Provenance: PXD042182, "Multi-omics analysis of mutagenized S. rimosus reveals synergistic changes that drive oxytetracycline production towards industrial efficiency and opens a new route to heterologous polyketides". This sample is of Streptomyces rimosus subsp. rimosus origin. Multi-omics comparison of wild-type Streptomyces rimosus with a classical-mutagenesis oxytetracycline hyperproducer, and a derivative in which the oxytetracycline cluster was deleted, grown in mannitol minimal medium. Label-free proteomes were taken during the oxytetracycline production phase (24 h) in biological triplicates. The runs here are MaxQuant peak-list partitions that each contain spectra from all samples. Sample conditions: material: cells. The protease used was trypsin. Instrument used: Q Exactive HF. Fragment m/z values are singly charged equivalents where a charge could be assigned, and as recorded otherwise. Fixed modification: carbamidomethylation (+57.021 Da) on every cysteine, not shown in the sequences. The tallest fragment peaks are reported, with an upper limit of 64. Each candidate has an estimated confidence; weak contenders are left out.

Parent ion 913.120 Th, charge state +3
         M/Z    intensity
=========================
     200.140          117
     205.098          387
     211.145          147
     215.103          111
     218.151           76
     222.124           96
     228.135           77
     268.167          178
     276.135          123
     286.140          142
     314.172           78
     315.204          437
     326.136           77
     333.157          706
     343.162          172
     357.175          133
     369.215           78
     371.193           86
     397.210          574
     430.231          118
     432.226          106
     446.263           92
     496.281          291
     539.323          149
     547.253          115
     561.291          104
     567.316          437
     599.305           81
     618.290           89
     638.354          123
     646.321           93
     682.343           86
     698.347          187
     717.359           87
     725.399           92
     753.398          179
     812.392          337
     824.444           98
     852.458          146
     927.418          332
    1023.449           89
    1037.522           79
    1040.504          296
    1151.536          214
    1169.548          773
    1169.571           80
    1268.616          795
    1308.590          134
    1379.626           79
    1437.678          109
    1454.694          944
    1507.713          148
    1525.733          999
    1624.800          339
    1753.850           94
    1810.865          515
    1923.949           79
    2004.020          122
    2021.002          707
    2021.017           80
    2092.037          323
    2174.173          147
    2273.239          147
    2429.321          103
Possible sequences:
- GFQVDVAPIGEVAWVEIDNHDDLAK	99%
Molecular formula: C123H185N31O40
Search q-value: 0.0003
Protein: Bifunctional IPC transferase and DIPP synthase (spsI2, A0ABY3YVY7)
Protein positions: 213-237
Neutral mass: 2736.338 Da
Order taken from the database: G1-F2, D22-L23, A24-K25
Annotation: 1525.733 is y13 | 1454.694 is y12 | 1268.616 is y11 | 1169.548 is y10 | 2021.002 is y18 | 333.157 is b3 | 397.210 is internal PIGE | 1810.865 is y16 | 567.316 is internal PIGEVA | 205.098 is b2 | 1624.800 is y14 | 812.392 is y7 | 927.418 is y8 | 2092.037 is y19 | 1040.504 is y9 | 496.281 is internal PIGEV | 1151.536 is y10-H2O | 698.347 is y6 | 268.167 is internal VAP | 343.162 is internal QVD | 1507.713 is y13-H2O | 211.145 is internal PI | 286.140 is internal DVA | 357.175 is internal GEVA | 276.135 is internal FQ | 200.140 is y2-H2O | 547.253 is b5 | 215.103 is internal VD | 1437.678 is y12-NH3 | 432.226 is b4 | 561.291 is y5 | 1753.850 is y15 | 646.321 is b6 | 446.263 is y4 | 717.359 is b7 | 1037.522 is y19-H2O^2 | 1923.949 is y17 | 314.172 is internal VDV | 228.135 is internal QV | 218.151 is y2